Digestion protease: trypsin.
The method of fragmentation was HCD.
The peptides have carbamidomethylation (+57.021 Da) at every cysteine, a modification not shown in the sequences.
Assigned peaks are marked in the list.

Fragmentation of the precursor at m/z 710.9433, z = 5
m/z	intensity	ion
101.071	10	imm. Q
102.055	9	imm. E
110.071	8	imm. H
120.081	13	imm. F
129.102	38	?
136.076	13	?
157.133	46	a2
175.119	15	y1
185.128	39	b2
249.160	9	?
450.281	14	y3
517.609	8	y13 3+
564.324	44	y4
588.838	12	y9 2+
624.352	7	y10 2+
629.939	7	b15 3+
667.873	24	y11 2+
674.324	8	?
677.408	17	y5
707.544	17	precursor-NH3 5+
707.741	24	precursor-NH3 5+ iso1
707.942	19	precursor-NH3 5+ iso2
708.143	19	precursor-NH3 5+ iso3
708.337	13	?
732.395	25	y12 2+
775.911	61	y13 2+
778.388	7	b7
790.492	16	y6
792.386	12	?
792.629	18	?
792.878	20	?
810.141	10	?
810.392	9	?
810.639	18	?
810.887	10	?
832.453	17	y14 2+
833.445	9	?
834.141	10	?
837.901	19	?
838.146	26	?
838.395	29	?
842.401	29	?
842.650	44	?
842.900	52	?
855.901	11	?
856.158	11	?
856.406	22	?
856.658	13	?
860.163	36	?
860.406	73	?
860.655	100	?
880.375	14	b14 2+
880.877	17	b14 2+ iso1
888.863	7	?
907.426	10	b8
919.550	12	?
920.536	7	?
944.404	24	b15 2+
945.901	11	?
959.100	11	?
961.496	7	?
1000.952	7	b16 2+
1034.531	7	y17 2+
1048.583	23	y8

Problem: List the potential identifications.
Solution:
- LAEAHQQECCQKFEQLSESAKEELINFKR	0.99

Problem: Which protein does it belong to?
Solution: Sorting nexin-5 (SNX5, Q9Y5X3), residues 338 to 366.

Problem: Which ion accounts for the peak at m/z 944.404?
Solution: The ion observed at m/z 944.404 is b15 2+. It represents the first 15 residues (LAEAHQQECCQKFEQ), charge 2+.